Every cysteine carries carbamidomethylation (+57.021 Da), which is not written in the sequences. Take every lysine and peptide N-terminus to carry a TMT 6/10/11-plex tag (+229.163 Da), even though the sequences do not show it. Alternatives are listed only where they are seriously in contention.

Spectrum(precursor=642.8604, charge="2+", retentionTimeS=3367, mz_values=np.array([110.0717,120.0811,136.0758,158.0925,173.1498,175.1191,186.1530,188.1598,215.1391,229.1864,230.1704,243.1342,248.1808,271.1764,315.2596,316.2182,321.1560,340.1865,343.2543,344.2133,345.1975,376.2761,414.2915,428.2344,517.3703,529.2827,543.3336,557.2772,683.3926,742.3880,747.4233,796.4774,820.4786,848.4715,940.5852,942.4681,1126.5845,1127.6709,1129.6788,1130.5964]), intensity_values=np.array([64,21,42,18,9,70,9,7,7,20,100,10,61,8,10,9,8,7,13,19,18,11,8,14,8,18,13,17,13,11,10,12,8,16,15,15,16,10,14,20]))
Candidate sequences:
1. LAEFGTVYR | 0.99
Formula: C57[13C]4H94N13[15N]O16 | Calculated monoisotopic mass: 1283.7077 Da | Error: -1.1 ppm | Explained intensity: 46% | Bond coverage: 6 of 8 | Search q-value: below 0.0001 | Observed mass: 1283.706 Da
Peak annotations:
ion	m/z
imm F	120.0811
imm Y	136.0758
y1-NH3	158.0925
y1	175.1191
intact tag	230.1704
a1	315.2596
y2-NH3	321.1560
b1	343.2543
b2	414.2915
b3	543.3336
y6	742.3880
b5	747.4233
a6	820.4786
b6	848.4715
y8	942.4681

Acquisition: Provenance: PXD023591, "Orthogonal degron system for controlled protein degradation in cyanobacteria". The sample material stems from Synechococcus elongatus PCC 7942 = FACHB-805. Acetone precipitation, TFE-assisted reduction/alkylation, trypsin/LysC digestion, C18 StageTip cleanup, TMT labelling and pooling; nanoLC C18 125-min gradient on Q Exactive HF-X, top-15 HCD DDA. The peptides result from digestion with trypsin.